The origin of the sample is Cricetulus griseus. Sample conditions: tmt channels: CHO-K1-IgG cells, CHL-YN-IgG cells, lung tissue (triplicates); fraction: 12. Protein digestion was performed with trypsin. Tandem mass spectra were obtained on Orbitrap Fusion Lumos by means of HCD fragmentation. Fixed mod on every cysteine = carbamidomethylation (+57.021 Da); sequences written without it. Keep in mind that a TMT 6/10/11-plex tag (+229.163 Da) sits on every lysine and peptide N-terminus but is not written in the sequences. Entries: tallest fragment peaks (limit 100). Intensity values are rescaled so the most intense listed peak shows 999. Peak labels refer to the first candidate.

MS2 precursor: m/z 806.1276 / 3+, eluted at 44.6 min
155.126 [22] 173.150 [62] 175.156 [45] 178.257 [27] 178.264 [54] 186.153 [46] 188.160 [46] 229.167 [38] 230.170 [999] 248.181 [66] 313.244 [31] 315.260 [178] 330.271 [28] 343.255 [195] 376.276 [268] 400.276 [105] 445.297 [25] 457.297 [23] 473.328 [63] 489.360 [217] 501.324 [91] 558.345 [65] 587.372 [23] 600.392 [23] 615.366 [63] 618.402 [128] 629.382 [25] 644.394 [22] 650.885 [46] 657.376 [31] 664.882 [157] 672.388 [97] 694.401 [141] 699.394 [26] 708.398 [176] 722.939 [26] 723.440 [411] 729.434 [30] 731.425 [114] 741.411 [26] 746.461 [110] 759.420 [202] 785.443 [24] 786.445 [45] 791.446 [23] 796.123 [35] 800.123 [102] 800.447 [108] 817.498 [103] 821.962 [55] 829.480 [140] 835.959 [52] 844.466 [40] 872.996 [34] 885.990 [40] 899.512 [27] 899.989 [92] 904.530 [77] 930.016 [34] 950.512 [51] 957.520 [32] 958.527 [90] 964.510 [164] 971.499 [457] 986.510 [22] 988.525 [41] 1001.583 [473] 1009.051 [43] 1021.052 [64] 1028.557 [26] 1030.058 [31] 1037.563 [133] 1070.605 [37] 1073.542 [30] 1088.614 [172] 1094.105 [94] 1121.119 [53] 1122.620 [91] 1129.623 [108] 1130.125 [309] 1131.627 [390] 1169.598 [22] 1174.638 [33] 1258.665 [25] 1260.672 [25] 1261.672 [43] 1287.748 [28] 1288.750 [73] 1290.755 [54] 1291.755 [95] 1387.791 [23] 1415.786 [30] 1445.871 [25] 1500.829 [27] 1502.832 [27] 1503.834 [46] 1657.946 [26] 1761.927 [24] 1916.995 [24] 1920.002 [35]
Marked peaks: 376.276 (y1 +K), 489.360 (y2 +L), 618.402 (y3 +E), 746.461 (y4 +Q), 817.498 (y5 +A), 904.530 (y6 +S), 1001.583 (y7 +P), 1088.614 (y8 +S), 1445.871 (y9 +K), 723.440 (y9²⁺), 1657.946 (y11 +PD), 829.480 (y11²⁺), 872.996 (y12²⁺ +S), 930.016 (y14²⁺ +GG), 958.527 (y15²⁺ +G), 1009.051 (y16²⁺ +T), 1037.563 (y17²⁺ +G), 343.255 (b1 +L), 400.276 (b2 +G), 501.324 (b3 +T), 558.345 (b4 +G), 615.366 (b5 +G), 672.388 (b6 +G), 759.420 (b7 +S), 971.499 (b9 +PD), 664.882 (b10²⁺ +K), 1415.786 (b11 +S), 708.398 (b11²⁺), 800.447 (b13²⁺ +PS), 835.959 (b14²⁺ +A), 899.989 (b15²⁺ +Q), 964.510 (b16²⁺ +E), 1021.052 (b17²⁺ +L), 600.392 (y3-H2O), 729.434 (y4-NH3), 1070.605 (y8-H2O), 1028.557 (y17-H2O²⁺), 741.411 (b7-H2O), 699.394 (b11-H2O²⁺), 315.260 (a1), 473.328 (a3), 587.372 (a5), 644.394 (a6), 731.425 (a7), 1387.791 (a11), 800.123 (precursor-H2O³⁺), 445.297 (KS internal), 629.382 (KSPS internal), 657.376 (SPDK internal), 230.170 (tag ion)
Interpretation: LGTGGGSPDKSPSAQELK - very high, 99%
PTMs: only the fixed ones
Monoisotopic mass: 2415.3578 Da
Precursor error: +1.3 ppm
Intensity explained: 69%
From protein: E3 ubiquitin-protein ligase CHIP (A0A8C2MRQ3)
Position in protein: 13-30
Organism: Cricetulus griseus
Precursor neutral mass: 2415.361 Da